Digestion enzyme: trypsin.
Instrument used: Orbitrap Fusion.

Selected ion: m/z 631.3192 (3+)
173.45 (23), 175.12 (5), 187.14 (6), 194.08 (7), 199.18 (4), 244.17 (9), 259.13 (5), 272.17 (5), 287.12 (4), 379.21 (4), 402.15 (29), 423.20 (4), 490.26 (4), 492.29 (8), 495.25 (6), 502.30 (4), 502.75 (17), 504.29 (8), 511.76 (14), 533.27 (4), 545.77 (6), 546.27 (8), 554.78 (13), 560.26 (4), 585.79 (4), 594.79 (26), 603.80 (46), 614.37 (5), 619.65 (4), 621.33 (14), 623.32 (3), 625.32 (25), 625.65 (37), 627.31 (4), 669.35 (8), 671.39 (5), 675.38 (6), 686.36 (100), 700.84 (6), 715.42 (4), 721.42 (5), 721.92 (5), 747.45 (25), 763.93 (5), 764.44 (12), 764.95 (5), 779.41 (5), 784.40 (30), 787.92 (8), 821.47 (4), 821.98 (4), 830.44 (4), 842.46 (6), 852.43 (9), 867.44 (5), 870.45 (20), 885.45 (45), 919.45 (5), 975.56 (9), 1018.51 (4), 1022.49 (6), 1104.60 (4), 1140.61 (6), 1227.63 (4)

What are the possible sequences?
RPFVADPSHTYEIFGR
Assignment confidence: almost certain, 99%

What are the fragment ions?
ion	m/z
y1	175.12
y3	379.21
y4	492.29
y5	621.33
y6	784.40
y7	885.45
y8(2+)	511.76
y10(2+)	603.80
b6	686.36
b8	870.45
b10(2+)	554.78
b12(2+)	700.84
y7-H2O	867.44
y8-H2O(2+)	502.75
y10-H2O(2+)	594.79
b8-H2O	852.43
b9-H2O(2+)	495.25
b10-H2O(2+)	545.77
b10-NH3(2+)	546.27
b11-H2O(2+)	627.31
prec-H2O(3+)	625.32
prec-NH3(3+)	625.65

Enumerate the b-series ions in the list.
b6, b8, b10 and b12.

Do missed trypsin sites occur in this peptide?
No, none.

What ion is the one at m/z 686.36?
Assignment for m/z 686.36: b6, i.e. the first 6 residues (RPFVAD), charge 1+.